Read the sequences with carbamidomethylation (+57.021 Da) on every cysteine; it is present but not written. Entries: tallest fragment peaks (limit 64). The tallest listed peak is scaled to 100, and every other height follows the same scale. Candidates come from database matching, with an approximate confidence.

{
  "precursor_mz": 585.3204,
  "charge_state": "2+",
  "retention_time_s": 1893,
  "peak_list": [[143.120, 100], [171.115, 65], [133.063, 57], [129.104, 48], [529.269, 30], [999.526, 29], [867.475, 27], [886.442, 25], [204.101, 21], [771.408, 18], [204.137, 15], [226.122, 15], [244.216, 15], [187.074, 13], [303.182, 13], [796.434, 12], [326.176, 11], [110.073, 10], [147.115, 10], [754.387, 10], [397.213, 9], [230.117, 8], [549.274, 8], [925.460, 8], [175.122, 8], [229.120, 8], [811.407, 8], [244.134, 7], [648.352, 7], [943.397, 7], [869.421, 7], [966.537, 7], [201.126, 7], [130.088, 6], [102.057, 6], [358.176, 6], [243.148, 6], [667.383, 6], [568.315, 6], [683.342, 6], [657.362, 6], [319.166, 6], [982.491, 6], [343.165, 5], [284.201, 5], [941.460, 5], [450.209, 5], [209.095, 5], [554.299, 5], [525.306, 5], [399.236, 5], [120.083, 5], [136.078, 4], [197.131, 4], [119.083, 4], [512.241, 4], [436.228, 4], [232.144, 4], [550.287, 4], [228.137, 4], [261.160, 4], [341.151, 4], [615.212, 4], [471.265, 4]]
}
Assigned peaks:
- 133.063: y1
- 204.101: y2
- 529.269: y5
- 657.362: y6
- 771.408: y7
- 886.442: y8
- 999.526: y9
- 171.115: b2
- 284.201: b3
- 966.537: b9
- 187.074: y2-NH3
- 512.241: y5-NH3
- 754.387: y7-NH3
- 869.421: y8-NH3
- 982.491: y9-NH3
- 143.120: a2
- 197.131: internal PV
- 201.126: internal LD-CO
- 229.120: internal LD
- 243.148: internal NK
- 326.176: internal PVE
- 343.165: internal LDN
- 358.176: internal DNK
- 397.213: internal PVEA
- 471.265: internal LDNK
- 102.057: immonium E
Candidate peptides:
1. AVLDNKPVEAN, 0.98
Molecular formula: C50H84N14O18
Theoretical neutral mass: 1168.6088 Da
Mass error: +14.9 ppm
Matched intensity: 59%
Bonds covered: 7 of 10
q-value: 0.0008
Precursor neutral mass: 1168.626 Da
Specificity: one end was not made by the enzyme

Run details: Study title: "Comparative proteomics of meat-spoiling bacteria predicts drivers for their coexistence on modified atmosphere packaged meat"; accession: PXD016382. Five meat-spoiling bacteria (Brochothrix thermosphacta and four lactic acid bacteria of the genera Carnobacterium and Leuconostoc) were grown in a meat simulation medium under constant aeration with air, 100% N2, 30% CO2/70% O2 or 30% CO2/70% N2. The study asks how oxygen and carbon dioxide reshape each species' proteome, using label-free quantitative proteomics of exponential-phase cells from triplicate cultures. The sample: material: bacterial cells; medium: meat simulation medium; time: exponential growth phase. Proteins were subjected to digestion with trypsin. Instrument = Q Exactive HF-X; fragmentation = HCD.